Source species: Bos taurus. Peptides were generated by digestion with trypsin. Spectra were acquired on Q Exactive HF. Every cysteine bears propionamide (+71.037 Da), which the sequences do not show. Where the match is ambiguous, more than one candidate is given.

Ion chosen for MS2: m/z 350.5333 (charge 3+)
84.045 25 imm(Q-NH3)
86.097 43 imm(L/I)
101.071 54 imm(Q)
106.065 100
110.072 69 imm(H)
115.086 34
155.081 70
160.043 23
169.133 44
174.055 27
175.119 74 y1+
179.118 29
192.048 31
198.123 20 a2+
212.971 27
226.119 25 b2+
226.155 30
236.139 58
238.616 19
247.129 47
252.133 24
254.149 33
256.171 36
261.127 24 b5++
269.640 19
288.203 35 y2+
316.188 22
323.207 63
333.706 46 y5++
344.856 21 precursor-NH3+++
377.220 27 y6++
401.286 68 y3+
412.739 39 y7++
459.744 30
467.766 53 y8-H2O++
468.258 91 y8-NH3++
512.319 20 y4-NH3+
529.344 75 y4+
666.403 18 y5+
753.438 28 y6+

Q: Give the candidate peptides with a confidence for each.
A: PQASHQLLR, 99%